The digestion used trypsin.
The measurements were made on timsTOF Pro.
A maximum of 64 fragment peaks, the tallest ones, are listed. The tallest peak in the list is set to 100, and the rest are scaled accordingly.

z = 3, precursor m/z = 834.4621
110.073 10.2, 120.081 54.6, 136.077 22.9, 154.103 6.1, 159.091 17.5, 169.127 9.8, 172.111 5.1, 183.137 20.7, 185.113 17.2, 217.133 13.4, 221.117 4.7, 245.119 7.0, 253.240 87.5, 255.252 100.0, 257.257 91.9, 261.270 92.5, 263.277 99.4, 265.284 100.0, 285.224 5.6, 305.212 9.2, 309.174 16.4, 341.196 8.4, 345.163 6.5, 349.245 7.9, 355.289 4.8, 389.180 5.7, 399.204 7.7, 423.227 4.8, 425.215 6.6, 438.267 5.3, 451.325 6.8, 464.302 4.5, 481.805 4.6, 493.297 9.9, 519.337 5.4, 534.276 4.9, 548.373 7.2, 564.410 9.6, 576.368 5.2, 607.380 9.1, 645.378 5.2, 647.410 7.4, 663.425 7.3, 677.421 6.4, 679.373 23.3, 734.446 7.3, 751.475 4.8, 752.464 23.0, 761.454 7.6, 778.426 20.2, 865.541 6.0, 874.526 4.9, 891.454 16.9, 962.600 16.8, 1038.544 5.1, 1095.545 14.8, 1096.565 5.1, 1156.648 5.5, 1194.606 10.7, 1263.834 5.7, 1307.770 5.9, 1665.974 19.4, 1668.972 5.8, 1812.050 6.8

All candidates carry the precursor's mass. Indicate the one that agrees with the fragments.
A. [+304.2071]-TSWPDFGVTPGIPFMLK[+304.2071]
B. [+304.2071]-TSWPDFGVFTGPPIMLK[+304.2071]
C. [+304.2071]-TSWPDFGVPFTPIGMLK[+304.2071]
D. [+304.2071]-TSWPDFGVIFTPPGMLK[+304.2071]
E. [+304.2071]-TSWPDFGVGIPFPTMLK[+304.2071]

Which one? C, [+304.2071]-TSWPDFGVPFTPIGMLK[+304.2071]. Matched b and y ion counts: 8 for A, 8 for B, 12 for C, 9 for D and 8 for E.

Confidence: confident, 99%
Fragment assignments: {"y1": 451.325, "y2": 564.410, "y4": 752.464, "y5": 865.541, "y6": 962.600, "y6^2": 481.805, "y9": 1307.770, "b2": 493.297, "b3": 679.373, "b5": 891.454, "b7": 1095.545, "b8": 1194.606, "y9-18^2": 645.378, "imm. F": 120.081, "imm. W": 159.091, "whole tag": 305.212}